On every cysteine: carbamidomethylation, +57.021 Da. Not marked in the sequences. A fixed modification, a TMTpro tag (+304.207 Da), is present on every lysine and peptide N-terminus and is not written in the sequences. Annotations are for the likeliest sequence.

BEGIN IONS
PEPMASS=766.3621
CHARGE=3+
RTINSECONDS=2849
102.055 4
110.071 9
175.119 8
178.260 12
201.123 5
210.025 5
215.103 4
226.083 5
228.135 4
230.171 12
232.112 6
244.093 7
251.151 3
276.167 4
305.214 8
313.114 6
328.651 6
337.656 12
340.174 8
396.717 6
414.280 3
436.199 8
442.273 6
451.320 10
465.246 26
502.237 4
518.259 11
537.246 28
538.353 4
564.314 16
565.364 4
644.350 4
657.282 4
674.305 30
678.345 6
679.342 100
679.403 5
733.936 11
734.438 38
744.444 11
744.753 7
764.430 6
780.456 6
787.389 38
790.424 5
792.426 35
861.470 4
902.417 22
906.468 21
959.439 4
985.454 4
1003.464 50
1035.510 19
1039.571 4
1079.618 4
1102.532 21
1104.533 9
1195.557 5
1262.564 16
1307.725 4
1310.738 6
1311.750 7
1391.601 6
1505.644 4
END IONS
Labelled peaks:
175.119,y1 +R
276.167,y2 +T
436.199,y3 +C
537.246,y4 +T
674.305,y5 +H
337.656,y5^2
787.389,y6 +L
902.417,y7 +D
1003.464,y8 +T
502.237,y8^2
1102.532,y9 +V
1262.564,y10 +C
1391.601,y11 +E
1505.644,y12 +N
465.246,b1 +C
564.314,b2 +V
679.342,b3 +D
792.426,b4 +I
906.468,b5 +N
1035.510,b6 +E
657.282,y5-17
328.651,y5-18^2
985.454,y8-18
764.430,a4
201.123,VT internal
215.103,VD internal
226.083,NE-18 internal
228.135,IN internal
244.093,NE internal
251.151,LH internal
102.055,Imm-E
110.071,Imm-H
305.214,tag ion
Possible sequences:
#1 CVDINECVTDLHTCTR (confidence 0.99)
PTMs: only the fixed ones | Calculated mass: 2296.0571 Da | Share of listed intensity explained: 70% | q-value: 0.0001 | Order taken from the database: none

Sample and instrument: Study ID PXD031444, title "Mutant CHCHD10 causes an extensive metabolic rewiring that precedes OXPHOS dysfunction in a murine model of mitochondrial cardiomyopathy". Organism(s): Mus musculus. Sample details: material: heart. The digestion used trypsin. Note that the data were acquired on Orbitrap Fusion Lumos with HCD fragmentation.